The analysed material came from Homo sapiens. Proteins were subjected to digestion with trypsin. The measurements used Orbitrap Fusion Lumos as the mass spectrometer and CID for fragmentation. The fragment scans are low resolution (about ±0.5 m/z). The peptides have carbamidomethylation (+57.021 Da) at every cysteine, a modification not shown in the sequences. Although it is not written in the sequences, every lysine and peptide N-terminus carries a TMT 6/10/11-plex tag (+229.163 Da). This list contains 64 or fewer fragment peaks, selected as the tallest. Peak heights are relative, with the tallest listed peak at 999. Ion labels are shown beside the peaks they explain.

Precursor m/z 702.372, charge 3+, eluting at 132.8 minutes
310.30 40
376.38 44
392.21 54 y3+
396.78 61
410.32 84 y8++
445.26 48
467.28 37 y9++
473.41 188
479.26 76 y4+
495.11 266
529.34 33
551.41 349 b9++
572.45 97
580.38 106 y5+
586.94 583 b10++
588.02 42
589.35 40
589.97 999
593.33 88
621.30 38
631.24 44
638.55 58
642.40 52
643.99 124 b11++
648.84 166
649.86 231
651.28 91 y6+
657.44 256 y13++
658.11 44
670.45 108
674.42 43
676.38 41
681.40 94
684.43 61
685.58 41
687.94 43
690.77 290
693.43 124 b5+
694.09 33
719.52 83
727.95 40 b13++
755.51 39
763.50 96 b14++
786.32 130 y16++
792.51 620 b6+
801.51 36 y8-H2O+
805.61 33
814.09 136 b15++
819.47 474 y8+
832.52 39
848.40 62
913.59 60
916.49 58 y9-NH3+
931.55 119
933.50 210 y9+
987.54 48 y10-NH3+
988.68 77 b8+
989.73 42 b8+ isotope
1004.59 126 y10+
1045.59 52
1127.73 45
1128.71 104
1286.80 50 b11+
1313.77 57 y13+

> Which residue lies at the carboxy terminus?
R, arginine.

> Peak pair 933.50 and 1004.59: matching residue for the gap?
Spacing 71.09 -> alanine (A), residue mass 71.04.

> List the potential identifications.
ASFSAVPVLANPAATSGCR
Reliability: 99%

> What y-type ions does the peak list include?
y3, y4, y5, y6, y8, y9, y10, y13 and y16.

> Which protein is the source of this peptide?
N-acyl-aromatic-L-amino acid amidohydrolase (carboxylate-forming) (ACY3, Q96HD9), residues 44 to 62.

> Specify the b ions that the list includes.
b5, b6, b8, b9, b10, b11, b13, b14 and b15.